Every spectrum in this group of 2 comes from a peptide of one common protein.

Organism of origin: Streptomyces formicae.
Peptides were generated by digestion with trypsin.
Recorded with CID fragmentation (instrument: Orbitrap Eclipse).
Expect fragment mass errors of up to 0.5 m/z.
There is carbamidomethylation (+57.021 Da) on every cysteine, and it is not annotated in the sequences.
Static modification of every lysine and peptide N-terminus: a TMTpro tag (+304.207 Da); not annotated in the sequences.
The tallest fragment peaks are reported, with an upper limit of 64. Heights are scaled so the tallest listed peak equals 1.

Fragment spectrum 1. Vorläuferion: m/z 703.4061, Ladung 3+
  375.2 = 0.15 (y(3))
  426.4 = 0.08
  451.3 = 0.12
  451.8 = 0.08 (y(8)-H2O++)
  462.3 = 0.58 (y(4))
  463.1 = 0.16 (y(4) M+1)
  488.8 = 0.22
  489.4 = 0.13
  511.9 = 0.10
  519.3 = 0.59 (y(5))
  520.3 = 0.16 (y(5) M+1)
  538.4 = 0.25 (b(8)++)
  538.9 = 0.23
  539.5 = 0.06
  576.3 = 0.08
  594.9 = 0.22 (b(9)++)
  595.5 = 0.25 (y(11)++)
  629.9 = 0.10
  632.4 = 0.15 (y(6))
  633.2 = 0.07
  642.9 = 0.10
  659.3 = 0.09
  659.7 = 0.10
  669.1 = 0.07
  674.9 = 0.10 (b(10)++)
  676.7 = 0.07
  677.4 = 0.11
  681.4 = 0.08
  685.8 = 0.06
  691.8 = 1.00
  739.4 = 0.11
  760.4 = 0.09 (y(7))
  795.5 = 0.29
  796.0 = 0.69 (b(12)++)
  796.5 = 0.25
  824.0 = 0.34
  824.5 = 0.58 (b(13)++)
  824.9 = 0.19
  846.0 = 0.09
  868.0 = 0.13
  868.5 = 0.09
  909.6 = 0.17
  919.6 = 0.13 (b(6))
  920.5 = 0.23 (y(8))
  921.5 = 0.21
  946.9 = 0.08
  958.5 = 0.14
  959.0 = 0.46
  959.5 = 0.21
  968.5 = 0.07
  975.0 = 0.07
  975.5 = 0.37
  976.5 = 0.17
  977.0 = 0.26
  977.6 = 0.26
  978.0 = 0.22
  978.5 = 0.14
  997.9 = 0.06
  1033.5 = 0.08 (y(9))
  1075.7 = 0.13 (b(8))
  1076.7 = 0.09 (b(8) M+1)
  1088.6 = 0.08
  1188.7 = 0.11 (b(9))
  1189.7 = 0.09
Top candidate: VTLSTIGVLCQLGSTVR (99%)

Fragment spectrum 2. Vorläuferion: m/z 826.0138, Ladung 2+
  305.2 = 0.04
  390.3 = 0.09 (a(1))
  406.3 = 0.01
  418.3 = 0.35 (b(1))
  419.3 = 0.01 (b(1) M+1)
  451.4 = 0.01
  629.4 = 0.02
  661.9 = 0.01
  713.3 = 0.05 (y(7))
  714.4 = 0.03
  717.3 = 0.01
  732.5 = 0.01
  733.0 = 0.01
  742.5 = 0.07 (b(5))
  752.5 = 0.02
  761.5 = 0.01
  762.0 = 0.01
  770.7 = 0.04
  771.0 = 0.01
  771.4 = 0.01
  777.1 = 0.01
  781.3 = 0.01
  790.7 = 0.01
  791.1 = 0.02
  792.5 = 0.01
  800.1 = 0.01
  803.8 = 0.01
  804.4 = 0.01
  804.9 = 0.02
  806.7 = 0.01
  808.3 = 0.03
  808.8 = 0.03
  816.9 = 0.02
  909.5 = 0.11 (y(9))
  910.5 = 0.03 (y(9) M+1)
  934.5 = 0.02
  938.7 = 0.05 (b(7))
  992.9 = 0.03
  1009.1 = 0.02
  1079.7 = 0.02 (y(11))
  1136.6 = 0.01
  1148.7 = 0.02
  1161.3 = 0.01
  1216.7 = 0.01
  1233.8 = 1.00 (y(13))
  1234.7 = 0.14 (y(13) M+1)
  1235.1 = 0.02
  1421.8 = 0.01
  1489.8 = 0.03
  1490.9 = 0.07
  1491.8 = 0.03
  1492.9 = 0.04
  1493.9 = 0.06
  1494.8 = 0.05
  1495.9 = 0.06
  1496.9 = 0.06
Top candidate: LPGGLPVPIGASLR (99%)

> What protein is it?
Ubiquinone biosynthesis monooxygenase UbiB (KY5_5313c, A0A291QF47).

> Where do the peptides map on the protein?
LPGGLPVPIGASLR (310-323), VTLSTIGVLCQLGSTVR (410-426).

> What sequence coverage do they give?
7%, that is 31 of 460 residues.